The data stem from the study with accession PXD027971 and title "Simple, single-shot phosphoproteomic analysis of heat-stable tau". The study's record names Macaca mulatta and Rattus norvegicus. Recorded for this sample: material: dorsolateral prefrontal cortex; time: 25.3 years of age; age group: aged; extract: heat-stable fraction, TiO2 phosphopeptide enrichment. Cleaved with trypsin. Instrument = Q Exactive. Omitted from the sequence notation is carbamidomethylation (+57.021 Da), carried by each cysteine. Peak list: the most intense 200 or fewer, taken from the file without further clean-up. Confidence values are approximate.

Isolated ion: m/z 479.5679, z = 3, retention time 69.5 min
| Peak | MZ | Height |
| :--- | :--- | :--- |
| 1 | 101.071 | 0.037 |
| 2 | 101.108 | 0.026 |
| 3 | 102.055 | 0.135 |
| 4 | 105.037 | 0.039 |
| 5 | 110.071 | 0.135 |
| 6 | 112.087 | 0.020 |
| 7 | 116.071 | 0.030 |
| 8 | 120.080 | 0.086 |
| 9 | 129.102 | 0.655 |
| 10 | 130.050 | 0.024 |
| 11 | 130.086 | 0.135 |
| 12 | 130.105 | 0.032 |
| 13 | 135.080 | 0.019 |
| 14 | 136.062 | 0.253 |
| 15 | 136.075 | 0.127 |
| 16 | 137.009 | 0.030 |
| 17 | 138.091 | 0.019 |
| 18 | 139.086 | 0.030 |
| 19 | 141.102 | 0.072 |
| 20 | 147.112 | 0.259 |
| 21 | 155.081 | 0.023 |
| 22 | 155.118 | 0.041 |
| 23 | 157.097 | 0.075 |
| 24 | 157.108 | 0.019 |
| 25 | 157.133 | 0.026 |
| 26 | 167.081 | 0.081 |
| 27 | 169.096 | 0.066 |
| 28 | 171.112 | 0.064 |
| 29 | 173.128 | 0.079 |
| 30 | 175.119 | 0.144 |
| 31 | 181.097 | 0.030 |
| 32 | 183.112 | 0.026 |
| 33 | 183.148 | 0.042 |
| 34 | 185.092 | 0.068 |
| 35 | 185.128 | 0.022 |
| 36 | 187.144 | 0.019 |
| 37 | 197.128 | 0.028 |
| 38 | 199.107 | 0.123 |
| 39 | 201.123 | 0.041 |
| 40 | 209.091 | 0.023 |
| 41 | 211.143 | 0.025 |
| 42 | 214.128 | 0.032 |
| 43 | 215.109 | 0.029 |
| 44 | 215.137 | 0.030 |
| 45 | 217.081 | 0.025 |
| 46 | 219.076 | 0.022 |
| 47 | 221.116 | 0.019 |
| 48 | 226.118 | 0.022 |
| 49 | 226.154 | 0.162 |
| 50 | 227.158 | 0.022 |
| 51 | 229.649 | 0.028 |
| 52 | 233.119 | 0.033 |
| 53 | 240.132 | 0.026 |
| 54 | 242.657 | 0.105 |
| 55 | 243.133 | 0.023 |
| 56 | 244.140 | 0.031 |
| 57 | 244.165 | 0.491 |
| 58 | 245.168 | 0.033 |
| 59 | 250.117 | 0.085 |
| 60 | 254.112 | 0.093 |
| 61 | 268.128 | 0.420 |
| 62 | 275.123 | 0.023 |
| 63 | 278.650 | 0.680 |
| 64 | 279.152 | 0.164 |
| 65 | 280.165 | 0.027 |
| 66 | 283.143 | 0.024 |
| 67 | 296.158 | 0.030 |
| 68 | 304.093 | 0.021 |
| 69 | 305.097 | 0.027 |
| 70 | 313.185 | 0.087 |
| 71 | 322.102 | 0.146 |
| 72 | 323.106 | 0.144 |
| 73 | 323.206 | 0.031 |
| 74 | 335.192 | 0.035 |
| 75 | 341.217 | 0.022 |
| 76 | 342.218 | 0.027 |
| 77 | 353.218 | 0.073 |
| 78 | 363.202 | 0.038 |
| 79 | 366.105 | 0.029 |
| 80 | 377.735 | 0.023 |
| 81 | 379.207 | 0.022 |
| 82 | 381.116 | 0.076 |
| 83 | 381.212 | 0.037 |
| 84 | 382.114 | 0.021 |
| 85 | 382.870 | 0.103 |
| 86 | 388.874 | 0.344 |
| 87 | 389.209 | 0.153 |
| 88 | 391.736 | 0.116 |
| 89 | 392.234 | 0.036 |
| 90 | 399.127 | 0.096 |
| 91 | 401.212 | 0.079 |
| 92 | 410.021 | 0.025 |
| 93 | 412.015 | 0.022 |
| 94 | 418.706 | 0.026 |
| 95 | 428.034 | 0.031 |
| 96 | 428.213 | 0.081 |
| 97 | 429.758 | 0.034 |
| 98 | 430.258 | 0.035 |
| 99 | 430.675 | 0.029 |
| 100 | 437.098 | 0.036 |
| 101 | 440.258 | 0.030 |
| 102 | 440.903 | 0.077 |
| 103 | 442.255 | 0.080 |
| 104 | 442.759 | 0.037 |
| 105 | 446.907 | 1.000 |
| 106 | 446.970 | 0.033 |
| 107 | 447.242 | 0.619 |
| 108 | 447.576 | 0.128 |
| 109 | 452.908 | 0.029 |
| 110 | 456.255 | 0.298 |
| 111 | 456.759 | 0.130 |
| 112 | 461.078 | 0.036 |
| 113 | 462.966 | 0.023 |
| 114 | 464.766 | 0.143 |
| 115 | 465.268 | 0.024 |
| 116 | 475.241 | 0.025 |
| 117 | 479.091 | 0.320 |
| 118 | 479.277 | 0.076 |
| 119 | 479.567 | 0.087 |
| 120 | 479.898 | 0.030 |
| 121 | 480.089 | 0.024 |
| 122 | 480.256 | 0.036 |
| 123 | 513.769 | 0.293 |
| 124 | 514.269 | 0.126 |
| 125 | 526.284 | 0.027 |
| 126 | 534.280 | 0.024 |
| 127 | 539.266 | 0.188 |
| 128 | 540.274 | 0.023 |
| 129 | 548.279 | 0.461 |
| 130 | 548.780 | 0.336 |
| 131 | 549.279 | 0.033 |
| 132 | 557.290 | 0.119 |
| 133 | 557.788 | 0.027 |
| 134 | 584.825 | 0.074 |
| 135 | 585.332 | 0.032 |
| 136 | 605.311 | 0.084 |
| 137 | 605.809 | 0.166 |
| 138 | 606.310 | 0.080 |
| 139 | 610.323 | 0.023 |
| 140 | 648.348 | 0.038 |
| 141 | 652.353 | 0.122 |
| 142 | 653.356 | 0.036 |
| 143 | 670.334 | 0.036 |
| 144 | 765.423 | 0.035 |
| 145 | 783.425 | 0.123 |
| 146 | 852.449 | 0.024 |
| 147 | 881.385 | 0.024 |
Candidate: RRAGDLLEDS[Phospho]PK (firm)
Molecular formula: C56H98N19O23P; Explained intensity: 53%; Bond coverage: 8 of 11
Peak annotations:
  101.108 K immonium
  102.055 E immonium
  112.087 R-NH3 immonium
  129.102 y1-H2O
  130.086 y1-NH3
  130.105 y1-H2O iso1
  147.112 y1
  157.097 y3-H3PO4 2+
  157.108 b2 2+
  215.137 internal LE-CO
  226.154 y2-H2O
  227.158 y2-H2O iso1
  243.133 internal LE
  244.165 y2
  245.168 y2 iso1
  278.650 b5 2+
  279.152 b5 2+ iso1
  313.185 y3-H3PO4
  335.192 b6 2+
  391.736 b7 2+
  392.234 b7 2+ iso1
  428.213 y4-H3PO4
  446.907 precursor-H3PO4 3+
  447.242 precursor-H3PO4 3+ iso1
  447.576 precursor-H3PO4 3+ iso2
  456.255 b8 2+
  456.759 b8 2+ iso1
  479.567 precursor 3+
  479.898 precursor 3+ iso1
  513.769 b9 2+
  514.269 b9 2+ iso1
  539.266 b5-NH3
  540.274 b5-NH3 iso1
  548.279 b10-H3PO4 2+
  548.780 b10-H3PO4 2+ iso1
  549.279 b10-H3PO4 2+ iso2
  652.353 b6-NH3
  653.356 b6-NH3 iso1
  670.334 y6-H3PO4
  783.425 y7-H3PO4